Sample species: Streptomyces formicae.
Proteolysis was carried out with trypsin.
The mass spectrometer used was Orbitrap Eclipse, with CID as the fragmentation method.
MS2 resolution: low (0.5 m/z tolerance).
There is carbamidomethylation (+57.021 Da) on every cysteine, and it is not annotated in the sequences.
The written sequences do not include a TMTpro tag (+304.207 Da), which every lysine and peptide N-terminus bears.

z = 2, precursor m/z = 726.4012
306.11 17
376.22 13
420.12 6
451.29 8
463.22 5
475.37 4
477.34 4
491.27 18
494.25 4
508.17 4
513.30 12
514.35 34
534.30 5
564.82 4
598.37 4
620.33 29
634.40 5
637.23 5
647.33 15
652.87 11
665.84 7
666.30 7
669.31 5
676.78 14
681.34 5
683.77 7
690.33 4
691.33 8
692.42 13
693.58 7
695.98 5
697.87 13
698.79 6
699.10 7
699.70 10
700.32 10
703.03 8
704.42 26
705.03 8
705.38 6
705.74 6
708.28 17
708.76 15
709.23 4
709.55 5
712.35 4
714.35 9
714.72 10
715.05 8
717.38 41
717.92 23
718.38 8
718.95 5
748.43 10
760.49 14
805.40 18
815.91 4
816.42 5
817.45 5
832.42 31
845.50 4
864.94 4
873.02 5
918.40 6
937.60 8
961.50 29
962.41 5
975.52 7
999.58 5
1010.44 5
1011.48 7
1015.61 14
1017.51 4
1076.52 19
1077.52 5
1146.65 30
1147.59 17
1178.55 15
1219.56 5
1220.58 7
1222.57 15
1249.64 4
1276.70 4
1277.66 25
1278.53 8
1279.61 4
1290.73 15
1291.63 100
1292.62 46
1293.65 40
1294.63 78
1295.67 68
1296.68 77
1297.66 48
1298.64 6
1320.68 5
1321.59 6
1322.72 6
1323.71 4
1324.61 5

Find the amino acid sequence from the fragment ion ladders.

The precursor appears at m/z 726.4012 with charge 2+; its neutral mass is 1450.788 Da.

y-ion series, C-terminus onward, starting at 19.018 (water plus a proton):
y? 647.33: +628.31 = a gap, not read here
y? 704.42: +57.09 = G
y? 832.42: +128.00 = Q
y? 961.50: +129.08 = E
Gap from the last y ion to MH+: 490.30 = W with the terminal +304.21

b ions in order from the N-terminus, measured from a proton (1.007):
b1 491.27: +490.26 = W with the terminal +304.21
b2 620.33: +129.06 = E
b3 748.43: +128.10 = Q
b4 805.40: +56.97 = G
b6 1015.61: +210.21 = a gap that could be L/I + P
b7 1178.55: +162.94 = Y
b8 1277.66: +99.11 = V
Last b ion to whole peptide (MH+, less water): 156.12 = R

Sequence with mass gaps: WEQG[210.21]YVR.

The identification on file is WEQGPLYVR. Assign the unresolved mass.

PL accounts for the 210.21 gap (calc. 210.137).
Peptide mass: 1450.789 Da (calculated).

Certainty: very strong
Peak assignments: precursor-H2O++ at 717.38, y7 at 832.42, b2 at 620.33, y8 at 961.50, y6 at 704.42, b8 at 1277.66, b1 at 491.27, b4 at 805.40, y5 at 647.33, b7 at 1178.55, b6 at 1015.61, b3 at 748.43, b8 M+1 at 1278.53, y3-NH3 at 420.12, a1 at 463.22, y8 M+1 at 962.41, a8 at 1249.64